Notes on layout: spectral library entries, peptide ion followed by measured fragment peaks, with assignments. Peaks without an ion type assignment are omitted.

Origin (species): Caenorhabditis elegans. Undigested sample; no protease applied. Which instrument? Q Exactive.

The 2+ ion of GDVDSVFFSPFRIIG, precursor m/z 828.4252
120.080 | 100 (imm F); 227.174 | 71 (internal II); 284.195 | 120 (y3-H2O); 387.149 | 88 (b4); 474.179 | 48 (b5); 545.250 | 44 (a6); 555.234 | 75 (b6-H2O); 573.251 | 46 (b6);
702.420 | 338 (y6); 789.455 | 447 (y7); 936.524 | 282 (y8); 1083.588 | 999 (y9); 1182.656 | 132 (y10); 1269.678 | 43 (y11); 1467.712 | 63 (b13)
Chance of being right: 99%

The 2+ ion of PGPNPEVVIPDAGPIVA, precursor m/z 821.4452
183.147 | 187 (internal IP-CO); 189.121 | 57 (y2); 211.142 | 78 (internal IP); 213.158 | 45 (internal VI); 268.163 | 56 (internal GPI); 284.193 | 76 (y3-H2O); 310.209 | 53 (internal VIP); 341.142 | 102 (internal NPE);
366.172 | 64 (b4); 367.230 | 39 (internal GPIV); 399.256 | 78 (y4); 438.194 | 62 (internal PNPE); 456.275 | 51 (y5); 551.276 | 152 (internal PDAGPI); 691.333 | 161 (b7); 739.389 | 342 (y8);
790.401 | 398 (b8); 852.469 | 70 (y9); 903.484 | 999 (b9); 1115.563 | 76 (b11); 1186.595 | 194 (b12); 1225.603 | 121 (b13-H2O); 1243.620 | 885 (b13); 1340.669 | 305 (b14);
1453.754 | 134 (b15)
Chance of being right: 99%